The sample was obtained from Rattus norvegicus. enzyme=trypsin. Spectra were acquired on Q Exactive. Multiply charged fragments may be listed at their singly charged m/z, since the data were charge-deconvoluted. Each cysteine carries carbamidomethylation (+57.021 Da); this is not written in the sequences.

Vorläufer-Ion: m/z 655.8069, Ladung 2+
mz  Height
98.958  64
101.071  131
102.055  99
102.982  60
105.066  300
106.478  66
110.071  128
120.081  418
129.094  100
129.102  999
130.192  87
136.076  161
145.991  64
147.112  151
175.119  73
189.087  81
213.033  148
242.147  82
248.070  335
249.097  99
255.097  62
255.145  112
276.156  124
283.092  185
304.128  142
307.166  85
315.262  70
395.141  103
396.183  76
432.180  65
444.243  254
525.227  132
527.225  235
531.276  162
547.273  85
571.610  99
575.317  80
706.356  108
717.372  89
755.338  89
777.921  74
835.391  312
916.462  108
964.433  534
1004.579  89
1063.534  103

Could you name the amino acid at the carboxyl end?
Residue: lysine (K).

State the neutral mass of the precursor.
Computed: 1309.599 Da. Method: (m/z − 1.00728) × 2.

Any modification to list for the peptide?
No modifications to list.

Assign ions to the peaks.
y_1: 147.112
y_2: 276.156
y_4: 444.243
y_5: 531.276
y_7: 717.372
y_9: 916.462
y_10: 1063.534
b_2: 248.070
b_3: 395.141
b_9: 964.433
y_1-18: 129.102
y_6-17^2: 307.166
imm Q: 101.071
imm E: 102.055
imm F: 120.081

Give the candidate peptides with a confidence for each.
SCFAQSVSPAEK - firm